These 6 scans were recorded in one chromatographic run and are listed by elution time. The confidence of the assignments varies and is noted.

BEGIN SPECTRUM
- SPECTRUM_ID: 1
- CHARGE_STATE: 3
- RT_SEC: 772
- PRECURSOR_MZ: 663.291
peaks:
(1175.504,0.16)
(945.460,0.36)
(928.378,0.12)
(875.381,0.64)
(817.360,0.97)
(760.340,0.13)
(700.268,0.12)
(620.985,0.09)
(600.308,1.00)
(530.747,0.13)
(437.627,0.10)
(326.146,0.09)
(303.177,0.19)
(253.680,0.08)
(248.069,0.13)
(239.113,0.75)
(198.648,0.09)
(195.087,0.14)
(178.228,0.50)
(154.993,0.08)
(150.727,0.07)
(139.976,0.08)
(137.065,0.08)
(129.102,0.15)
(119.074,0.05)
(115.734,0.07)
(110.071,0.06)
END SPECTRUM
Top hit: THSC[+57.0215]VDLDDKGC[+57.0215]PAEQR [almost certain]
Peak assignments: immonium H (110.071), b2 (239.113), internal-SC[+57.0215] (248.069), y2 (303.177), b3 (326.146), y9(2+) (530.747), y5 (600.308), b6 (700.268), y6 (760.340), y7 (817.360), y15(2+) (875.381), b8 (928.378), y8 (945.460), y10 (1175.504)

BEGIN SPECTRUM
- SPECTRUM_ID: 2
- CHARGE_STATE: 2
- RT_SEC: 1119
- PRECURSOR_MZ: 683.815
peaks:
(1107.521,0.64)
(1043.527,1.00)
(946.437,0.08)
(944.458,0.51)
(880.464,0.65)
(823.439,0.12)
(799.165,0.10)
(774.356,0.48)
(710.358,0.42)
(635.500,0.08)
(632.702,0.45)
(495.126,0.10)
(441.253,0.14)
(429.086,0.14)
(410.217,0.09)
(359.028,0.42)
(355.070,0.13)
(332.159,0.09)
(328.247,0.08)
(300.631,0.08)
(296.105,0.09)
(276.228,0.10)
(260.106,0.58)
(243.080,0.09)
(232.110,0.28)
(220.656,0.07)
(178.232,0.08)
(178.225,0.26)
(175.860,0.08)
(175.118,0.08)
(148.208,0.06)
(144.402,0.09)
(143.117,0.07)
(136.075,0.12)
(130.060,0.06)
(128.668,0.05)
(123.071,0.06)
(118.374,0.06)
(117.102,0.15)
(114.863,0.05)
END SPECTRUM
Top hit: VC[+57.0215]YGLGM[+15.9949]EH[+15.9949]LR [more likely than not]
Peak assignments: immonium Y (136.075), y1 (175.118), a2 (232.110), b2 (260.106), y3 (441.253), y6-CH4SO (710.358), y6 (774.356), y7-CH4SO (823.439), y8-CH4SO (880.464), y8 (944.458), y9-CH4SO (1043.527), y9 (1107.521)

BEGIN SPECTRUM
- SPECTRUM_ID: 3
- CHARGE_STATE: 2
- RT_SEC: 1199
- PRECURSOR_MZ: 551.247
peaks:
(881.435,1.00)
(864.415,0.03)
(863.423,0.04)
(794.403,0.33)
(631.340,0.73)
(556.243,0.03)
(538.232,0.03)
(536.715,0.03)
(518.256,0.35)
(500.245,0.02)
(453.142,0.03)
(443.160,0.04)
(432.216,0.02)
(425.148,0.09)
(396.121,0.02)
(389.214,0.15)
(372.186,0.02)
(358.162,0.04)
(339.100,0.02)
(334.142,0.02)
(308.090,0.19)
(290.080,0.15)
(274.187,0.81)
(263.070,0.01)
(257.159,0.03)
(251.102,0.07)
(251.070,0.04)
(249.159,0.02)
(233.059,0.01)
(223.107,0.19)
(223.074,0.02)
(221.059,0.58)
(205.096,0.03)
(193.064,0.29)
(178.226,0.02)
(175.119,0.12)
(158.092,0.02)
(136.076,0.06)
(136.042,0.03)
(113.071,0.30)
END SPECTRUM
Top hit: GM[+31.9898]SYLEDVR [highly likely]
Peak assignments: immonium Y (136.076), y1-NH3 (158.092), y1 (175.119), a2 (193.064), b2 (221.059), internal-M[+31.9898]S-CO (223.074), internal-SY-CO (223.107), internal-M[+31.9898]S-H2O (233.059), internal-M[+31.9898]S (251.070), internal-SY (251.102), y2-NH3 (257.159), y2 (274.187), b3-H2O (290.080), b3 (308.090), internal-LED (358.162), y3-NH3 (372.186), y3 (389.214), y7-H2O(2+) (432.216), b4-H2O (453.142), y4-H2O (500.245), y4 (518.256), y5 (631.340), y6 (794.403), y7-H2O (863.423), y7-NH3 (864.415), y7 (881.435)

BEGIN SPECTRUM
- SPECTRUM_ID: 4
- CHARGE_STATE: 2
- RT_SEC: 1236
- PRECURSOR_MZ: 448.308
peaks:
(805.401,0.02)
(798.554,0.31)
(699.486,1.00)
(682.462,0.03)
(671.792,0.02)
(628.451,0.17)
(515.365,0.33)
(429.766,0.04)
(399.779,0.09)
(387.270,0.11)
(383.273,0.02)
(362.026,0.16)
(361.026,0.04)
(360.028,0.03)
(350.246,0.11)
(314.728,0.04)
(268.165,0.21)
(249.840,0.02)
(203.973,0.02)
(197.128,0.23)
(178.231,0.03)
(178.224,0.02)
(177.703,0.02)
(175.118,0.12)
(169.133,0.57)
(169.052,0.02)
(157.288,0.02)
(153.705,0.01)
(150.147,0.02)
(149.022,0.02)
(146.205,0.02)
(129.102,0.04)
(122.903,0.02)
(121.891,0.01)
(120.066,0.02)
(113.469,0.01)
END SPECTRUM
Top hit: PVAIKVLR [almost certain]
Peak assignments: a2 (169.133), y1 (175.118), b2 (197.128), b3 (268.165), y5(2+) (314.728), y6(2+) (350.246), y3 (387.270), y7(2+) (399.779), y4 (515.365), y5 (628.451), y6-NH3 (682.462), y6 (699.486), y7 (798.554)

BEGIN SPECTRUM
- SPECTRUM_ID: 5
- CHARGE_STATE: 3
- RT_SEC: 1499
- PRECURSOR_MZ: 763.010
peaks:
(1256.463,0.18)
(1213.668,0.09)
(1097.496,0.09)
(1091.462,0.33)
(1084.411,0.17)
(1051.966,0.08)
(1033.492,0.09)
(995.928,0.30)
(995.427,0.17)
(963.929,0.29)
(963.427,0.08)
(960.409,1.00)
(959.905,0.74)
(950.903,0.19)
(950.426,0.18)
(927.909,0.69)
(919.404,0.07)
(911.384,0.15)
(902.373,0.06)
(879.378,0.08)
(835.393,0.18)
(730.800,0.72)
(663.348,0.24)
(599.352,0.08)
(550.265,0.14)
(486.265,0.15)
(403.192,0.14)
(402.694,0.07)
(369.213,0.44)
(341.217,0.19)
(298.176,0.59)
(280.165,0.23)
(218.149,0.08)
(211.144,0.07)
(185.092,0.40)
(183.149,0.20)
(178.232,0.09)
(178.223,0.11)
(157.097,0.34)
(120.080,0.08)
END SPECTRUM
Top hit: SPLAPSEGAGSDVFDGDLGM[+15.9949]GAAK with a sodium ion in place of a proton (+21.982 Da); the site is not settled [about even]
Peak assignments: immonium F (120.080), a2 (157.097), internal-PL-CO (183.149), b2 (185.092), internal-PL (211.144), y2 (218.149), b3-H2O (280.165), b3 (298.176), a4 (341.217), b4 (369.213), y6-CH4SO (486.265), y6 (550.265), y7-CH4SO (599.352), y7 (663.348), y9 (835.393), y19-CH4SO(2+) (879.378), y19-H2O(2+) (902.373), y19(2+) (911.384), y20-CH4SO(2+) (927.909), y10 (950.426), y20-H2O(2+) (950.903), y20(2+) (959.905), y20(2+)+i (960.409), y21-CH4SO(2+) (963.427), y21(2+) (995.427), y21(2+)+i (995.928), y11-CH4SO (1033.492), y22(2+) (1051.966), b12 (1091.462), y11 (1097.496)

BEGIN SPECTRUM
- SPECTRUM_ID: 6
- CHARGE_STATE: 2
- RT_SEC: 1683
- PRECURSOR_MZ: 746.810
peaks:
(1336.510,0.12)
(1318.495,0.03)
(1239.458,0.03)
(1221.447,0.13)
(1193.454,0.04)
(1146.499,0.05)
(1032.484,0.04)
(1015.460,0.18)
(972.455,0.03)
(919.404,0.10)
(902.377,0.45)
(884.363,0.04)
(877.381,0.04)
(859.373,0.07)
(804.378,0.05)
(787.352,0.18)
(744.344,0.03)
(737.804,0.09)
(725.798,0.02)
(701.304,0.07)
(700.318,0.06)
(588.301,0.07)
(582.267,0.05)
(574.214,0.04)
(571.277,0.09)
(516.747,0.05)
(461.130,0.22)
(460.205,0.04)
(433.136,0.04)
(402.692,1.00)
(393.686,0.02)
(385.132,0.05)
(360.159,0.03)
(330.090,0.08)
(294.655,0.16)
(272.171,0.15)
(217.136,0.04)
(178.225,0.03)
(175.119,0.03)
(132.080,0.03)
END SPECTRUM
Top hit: C[+39.9949]WMIDSEC[+57.0215]RPR [more likely than not]
Peak assignments: y1 (175.119), y2 (272.171), b2 (330.090), internal-MID (360.159), y6-H2O(2+) (393.686), y6(2+) (402.692), a3 (433.136), y7(2+) (460.205), b3 (461.130), y8(2+) (516.747), y4-NH3 (571.277), b4 (574.214), y9(2+) (582.267), y4 (588.301), y5-NH3 (700.318), precursor-H2O(2+) (737.804), y6-NH3 (787.352), y6 (804.378), y7-NH3 (902.377), y7 (919.404), y8-NH3 (1015.460), y8 (1032.484), y9-NH3 (1146.499), a9 (1193.454), b9 (1221.447), b10 (1318.495)

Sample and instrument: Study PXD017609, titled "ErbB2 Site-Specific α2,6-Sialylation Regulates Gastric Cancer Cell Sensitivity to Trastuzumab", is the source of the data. The analysed material came from Homo sapiens. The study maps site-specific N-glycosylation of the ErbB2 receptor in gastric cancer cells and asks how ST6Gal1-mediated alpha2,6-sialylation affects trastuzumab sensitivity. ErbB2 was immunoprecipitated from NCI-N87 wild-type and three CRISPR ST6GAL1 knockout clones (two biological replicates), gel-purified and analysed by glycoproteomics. Recorded for this sample: material: ErbB2 immunoprecipitate, gel band. Peptides were produced with trypsin as the protease. The instrument was Orbitrap Fusion, and the fragmentation method was HCD.